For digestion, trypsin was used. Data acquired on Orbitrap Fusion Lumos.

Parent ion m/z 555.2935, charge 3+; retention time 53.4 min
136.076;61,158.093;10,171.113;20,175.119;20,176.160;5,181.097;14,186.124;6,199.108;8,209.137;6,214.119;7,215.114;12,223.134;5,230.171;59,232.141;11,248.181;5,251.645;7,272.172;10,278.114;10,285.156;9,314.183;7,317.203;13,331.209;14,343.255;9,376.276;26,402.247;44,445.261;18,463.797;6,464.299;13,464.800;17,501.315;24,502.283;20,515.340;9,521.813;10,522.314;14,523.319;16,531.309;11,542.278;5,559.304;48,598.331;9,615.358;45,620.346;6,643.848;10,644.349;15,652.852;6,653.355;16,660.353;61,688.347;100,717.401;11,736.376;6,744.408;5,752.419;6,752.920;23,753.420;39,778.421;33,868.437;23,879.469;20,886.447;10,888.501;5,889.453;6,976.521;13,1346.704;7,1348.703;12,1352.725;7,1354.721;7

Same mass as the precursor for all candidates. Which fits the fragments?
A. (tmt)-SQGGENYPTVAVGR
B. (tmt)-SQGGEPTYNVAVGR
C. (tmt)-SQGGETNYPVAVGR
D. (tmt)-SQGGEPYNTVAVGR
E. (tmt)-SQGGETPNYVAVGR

Selected: B, (tmt)-SQGGEPTYNVAVGR. The b and y ion matches total 11 for A, 15 for B, 11 for C, 12 for D and 13 for E.

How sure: 99%
Peak annotations:
136.076	imm. Y
158.093	y1-NH3
171.113	internal VA
175.119	y1
181.097	internal PT-H2O
186.124	internal NV-CO
199.108	internal PT
214.119	internal NV
215.114	y2-NH3
230.171	tag ion
232.141	y2
278.114	internal YN
285.156	internal NVA
314.183	y3-NH3
317.203	b1
331.209	y3
402.247	y4
445.261	b2
501.315	y5
502.283	b3
531.309	a4
542.278	b4-NH3
559.304	b4
598.331	y6-NH3
615.358	y6
660.353	a5
688.347	b5
778.421	y7
868.437	b7-H2O
879.469	y8
886.447	b7
976.521	y9